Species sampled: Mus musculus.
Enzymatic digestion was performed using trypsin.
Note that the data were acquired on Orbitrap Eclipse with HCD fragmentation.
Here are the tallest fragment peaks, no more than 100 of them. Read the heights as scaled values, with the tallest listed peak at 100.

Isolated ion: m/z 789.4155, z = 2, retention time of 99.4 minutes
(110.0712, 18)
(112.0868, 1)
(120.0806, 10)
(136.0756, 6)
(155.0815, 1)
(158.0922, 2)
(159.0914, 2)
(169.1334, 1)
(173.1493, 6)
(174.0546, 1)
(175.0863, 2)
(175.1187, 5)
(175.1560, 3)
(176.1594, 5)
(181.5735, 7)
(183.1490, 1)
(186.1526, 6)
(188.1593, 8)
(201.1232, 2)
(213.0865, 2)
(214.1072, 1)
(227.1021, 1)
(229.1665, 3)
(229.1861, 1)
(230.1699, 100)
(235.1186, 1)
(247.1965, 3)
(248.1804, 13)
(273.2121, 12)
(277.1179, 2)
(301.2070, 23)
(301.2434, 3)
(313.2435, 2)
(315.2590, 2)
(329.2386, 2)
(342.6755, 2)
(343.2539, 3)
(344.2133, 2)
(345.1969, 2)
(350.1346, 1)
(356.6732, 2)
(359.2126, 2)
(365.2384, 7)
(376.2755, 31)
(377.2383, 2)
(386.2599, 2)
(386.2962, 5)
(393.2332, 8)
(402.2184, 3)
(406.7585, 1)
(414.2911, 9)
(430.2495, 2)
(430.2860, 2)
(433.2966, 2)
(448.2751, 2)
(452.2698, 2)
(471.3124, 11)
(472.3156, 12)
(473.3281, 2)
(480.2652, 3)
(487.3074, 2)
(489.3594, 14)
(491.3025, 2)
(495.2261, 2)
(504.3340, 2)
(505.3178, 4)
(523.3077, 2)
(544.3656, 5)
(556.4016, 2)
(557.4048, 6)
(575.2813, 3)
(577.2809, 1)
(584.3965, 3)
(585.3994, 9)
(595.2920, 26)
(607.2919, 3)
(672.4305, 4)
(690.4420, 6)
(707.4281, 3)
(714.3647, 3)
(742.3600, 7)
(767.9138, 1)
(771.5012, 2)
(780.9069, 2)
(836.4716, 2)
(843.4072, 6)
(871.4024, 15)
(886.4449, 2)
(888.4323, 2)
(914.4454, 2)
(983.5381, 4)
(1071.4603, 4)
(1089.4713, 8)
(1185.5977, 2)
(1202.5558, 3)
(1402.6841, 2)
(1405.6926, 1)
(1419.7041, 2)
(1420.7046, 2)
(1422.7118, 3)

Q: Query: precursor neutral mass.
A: With 1.00728 as the proton mass, (m/z − 1.00728) × 2 = 1576.816 Da.

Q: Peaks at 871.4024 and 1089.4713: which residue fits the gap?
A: It works out to 218.0689, which fits tryptophan (W) with dioxidation (residue mass 218.0691).

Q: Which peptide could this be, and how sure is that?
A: (+229.16)-YSDFEW(+31.99)LK(+229.16)
Assignment confidence: strong

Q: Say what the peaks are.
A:
| m/z | ion |
|---|---|
| 120.0806 | imm F |
| 136.0756 | imm Y |
| 159.0914 | imm W |
| 230.1699 | intact tag |
| 350.1346 | internal SDF |
| 365.2384 | a1 |
| 376.2755 | y1 |
| 393.2332 | b1 |
| 452.2698 | a2 |
| 480.2652 | b2 |
| 489.3594 | y2 |
| 577.2809 | b3-H2O |
| 595.2920 | b3 |
| 707.4281 | y3 |
| 714.3647 | a4 |
| 742.3600 | b4 |
| 780.9069 | p-NH3 2+ |
| 836.4716 | y4 |
| 843.4072 | a5 |
| 871.4024 | b5 |
| 983.5381 | y5 |
| 1071.4603 | b6-H2O |
| 1089.4713 | b6 |
| 1185.5977 | y7 |
| 1202.5558 | b7 |